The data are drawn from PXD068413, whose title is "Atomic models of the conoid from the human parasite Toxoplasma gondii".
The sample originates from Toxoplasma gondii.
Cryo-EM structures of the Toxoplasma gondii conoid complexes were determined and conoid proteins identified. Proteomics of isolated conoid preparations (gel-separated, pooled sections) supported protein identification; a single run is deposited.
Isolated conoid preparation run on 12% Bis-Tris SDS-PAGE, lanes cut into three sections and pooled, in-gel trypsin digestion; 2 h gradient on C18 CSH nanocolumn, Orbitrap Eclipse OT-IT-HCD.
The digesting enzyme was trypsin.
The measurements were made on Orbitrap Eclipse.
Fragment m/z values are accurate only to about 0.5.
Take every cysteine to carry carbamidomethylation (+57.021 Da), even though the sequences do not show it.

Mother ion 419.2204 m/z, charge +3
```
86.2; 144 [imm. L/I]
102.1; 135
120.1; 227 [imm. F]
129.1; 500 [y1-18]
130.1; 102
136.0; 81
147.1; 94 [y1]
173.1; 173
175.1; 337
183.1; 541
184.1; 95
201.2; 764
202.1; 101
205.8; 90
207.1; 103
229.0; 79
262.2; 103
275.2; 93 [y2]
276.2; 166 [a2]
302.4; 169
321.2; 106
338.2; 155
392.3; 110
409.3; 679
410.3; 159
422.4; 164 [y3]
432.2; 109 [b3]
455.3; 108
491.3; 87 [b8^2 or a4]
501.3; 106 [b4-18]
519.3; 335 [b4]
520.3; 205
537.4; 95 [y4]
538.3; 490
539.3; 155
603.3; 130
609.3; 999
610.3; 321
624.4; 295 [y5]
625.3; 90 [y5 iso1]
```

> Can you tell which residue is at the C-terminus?
It is lysine (K).

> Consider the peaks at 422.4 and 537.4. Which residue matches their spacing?
With a residue mass of 115.0, aspartate (D) matches the gap of 115.0.

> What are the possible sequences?
1) M(ox)RQSLSDFKK (secure, 99%)